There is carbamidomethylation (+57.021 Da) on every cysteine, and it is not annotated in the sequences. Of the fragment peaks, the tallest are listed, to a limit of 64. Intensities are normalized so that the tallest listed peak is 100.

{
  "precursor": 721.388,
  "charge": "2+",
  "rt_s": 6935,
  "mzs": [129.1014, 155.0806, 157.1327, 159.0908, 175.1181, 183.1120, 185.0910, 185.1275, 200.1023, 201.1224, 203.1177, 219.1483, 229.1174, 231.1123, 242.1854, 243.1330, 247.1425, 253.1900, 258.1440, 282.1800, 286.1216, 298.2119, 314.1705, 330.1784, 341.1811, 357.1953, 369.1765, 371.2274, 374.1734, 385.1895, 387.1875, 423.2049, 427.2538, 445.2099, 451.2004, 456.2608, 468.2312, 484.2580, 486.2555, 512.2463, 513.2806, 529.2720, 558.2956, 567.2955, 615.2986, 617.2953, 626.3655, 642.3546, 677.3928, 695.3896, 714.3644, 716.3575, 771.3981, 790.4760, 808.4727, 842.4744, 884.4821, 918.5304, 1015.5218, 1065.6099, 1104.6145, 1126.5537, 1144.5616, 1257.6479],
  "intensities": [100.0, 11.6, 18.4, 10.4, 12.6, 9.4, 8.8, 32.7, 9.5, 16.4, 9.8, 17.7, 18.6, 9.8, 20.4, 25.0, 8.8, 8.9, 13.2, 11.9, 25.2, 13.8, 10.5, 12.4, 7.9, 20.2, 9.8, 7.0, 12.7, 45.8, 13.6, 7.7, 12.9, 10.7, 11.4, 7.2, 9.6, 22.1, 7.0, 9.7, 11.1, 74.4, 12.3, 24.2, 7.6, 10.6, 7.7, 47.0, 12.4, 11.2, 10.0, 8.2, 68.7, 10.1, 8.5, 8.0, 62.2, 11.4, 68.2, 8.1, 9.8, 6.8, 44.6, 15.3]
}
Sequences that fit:
#1 LALEMLELPQER	firm
PTMs: none | Monoisotopic mass: 1440.7647 Da | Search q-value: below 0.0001 | Protein match: Liprin-beta-2 (PPFIBP2, Q8ND30) | Location: 59-70 | Observed mass: 1440.761 Da
What each peak is: a2 157.1327; y1 175.1181; b2 185.1275; internal LE 243.1330; b3 298.2119; internal ALE 314.1705; internal LEM 374.1734; b4 427.2538; internal ALEM 445.2099; y4-NH3 512.2463; y4 529.2720; b5 558.2956; y5 642.3546; y6 771.3981; y7 884.4821; y8 1015.5218; y9-H2O 1126.5537; y9 1144.5616; y10 1257.6479
Looks chimeric with: DPTGMDPDDIWQLSSSLKR/3 at m/z 721.01, with y6 677.3928; y7 790.4760; y8 918.5304; y9 1104.6145

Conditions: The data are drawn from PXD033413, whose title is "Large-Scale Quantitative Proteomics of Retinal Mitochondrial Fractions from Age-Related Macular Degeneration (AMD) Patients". Species: Homo sapiens. The sample: material: retinal pigment epithelium, organelle-enriched fraction; clinical group: early AMD (Minnesota Grading System stage 2). Digestion enzyme: trypsin. Measurements were performed with Orbitrap Fusion Lumos as the instrument.